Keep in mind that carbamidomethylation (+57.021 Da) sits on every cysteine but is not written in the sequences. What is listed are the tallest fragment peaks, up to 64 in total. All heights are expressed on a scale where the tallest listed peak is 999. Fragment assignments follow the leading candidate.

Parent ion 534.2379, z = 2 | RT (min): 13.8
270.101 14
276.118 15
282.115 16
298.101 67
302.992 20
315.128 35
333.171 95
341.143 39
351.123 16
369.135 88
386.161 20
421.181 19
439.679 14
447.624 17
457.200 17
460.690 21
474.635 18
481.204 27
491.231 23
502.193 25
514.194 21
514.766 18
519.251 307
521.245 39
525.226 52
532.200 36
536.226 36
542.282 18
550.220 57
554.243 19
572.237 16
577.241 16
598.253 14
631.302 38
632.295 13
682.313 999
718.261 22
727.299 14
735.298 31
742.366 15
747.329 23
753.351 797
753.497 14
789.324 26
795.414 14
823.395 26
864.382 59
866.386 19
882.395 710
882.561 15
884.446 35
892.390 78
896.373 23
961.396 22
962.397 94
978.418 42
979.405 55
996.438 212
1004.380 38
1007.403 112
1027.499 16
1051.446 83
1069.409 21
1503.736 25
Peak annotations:
  333.171 y3
  519.251 y4
  682.313 y5
  753.351 y6
  882.395 y7
  996.438 y8
  315.128 b3
  386.161 b4
  735.298 b6
  864.382 y7-H2O
  978.418 y8-H2O
  979.405 y8-NH3
  298.101 b3-NH3
  369.135 b4-NH3
  532.200 b5-NH3
  789.324 b7-NH3
  525.226 prec-H2O++
  421.181 int(AYW)
Hits:
#1 ANEAYWADK [99%]
Formula: C48H66N12O16
Calculated mass: 1066.4720 Da
Mass error: -10.0 ppm
Share of listed intensity explained: 74%
Cleavages seen: 6 of 8
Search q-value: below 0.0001
Protein match: 5-methyltetrahydropteroyltriglutamate--homocysteine S-methyltransferase (PDIGIT_LOCUS11456, A0A9W4XNT2)
Protein positions: 21-29
Observed mass: 1066.461 Da
Residues whose order the peaks leave open: A7-K9

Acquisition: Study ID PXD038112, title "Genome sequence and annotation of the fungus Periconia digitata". The sample analysed here came from Periconia digitata. Recorded for this sample: strain: Y3 (CNCM I-4278); material: mycelium. The proteins underwent trypsin digestion. The experiment used timsTOF Pro as its mass spectrometer.